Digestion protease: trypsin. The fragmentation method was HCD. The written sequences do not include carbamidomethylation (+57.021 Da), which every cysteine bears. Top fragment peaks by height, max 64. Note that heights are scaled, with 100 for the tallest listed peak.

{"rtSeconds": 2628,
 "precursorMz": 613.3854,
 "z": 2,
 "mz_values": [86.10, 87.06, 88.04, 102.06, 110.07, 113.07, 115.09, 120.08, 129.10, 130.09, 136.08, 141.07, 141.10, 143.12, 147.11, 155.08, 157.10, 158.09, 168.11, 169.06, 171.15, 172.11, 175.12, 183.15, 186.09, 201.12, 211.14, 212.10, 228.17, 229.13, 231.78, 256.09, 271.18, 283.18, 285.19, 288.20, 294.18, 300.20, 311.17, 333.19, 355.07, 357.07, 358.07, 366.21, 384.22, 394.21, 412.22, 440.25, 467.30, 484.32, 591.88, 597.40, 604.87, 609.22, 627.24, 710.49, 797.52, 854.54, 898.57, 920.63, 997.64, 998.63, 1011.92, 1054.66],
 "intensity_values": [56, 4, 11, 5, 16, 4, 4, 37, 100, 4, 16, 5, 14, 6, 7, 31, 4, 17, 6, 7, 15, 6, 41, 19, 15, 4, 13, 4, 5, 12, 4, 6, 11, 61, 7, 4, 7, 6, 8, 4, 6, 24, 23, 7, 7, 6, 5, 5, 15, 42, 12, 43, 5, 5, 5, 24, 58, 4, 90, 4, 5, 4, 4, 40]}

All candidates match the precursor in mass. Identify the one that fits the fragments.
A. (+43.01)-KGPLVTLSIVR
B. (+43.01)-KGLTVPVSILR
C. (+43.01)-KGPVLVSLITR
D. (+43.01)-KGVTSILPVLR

Option: D; peptide: (+43.01)-KGVTSILPVLR.

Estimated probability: 99%
Fragment ions:
175.12,y1
288.20,y2
484.32,y4
597.40,y5
710.49,y6
797.52,y7
898.57,y8
997.64,y9
1054.66,y10
172.11,b1
229.13,b2
158.09,y1-NH3
271.18,y2-NH3
467.30,y4-NH3
212.10,b2-NH3
311.17,b3-NH3
412.22,b4-NH3
300.20,a3
604.87,precursor-NH3++
129.10,int GV-CO
157.10,int GV
183.15,int LP-CO
201.12,int VT
211.14,int LP
86.10,L/I immonium